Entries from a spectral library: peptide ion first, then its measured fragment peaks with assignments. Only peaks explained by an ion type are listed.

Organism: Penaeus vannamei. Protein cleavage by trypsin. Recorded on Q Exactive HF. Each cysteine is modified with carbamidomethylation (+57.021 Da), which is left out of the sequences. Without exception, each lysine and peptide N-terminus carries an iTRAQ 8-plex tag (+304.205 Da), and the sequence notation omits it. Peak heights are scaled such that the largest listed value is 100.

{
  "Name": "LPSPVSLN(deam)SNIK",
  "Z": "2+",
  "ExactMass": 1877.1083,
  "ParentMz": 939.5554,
  "ions": [[157.097, 3, "int PS-28"], [167.081, 1, "int PS-18"], [169.133, 3, "int PV-28"], [185.092, 2, "int PS"], [197.128, 2, "int PV"], [266.149, 2, "int SPV-18"], [284.160, 3, "int SPV"], [381.214, 3, "int PSPV"], [390.296, 17, "a1"], [418.290, 100, "b1"], [430.189, 1, "int LN(deam)SN"], [451.312, 18, "y1"], [515.344, 1, "b2"], [564.398, 5, "y2"], [581.327, 2, "int PSPVSL"], [584.365, 2, "b3-18"], [602.376, 5, "b3"], [638.869, 3, "y9^2+"], [678.443, 5, "y3"], [730.916, 2, "y11^2+"], [765.472, 27, "y4"], [798.504, 3, "b5"], [863.468, 2, "y5-17"], [867.517, 1, "b6-18"], [880.499, 19, "y5"], [885.525, 2, "b6"], [993.581, 4, "y6"], [998.619, 2, "b7"], [1080.614, 8, "y7"], [1113.642, 3, "b8"], [1179.675, 1, "y8"], [1276.733, 8, "y9"], [1314.719, 1, "b10"], [1363.763, 1, "y10"], [1442.798, 2, "y11-18"], [1460.819, 21, "y11"]]
}
Confidence: 0.99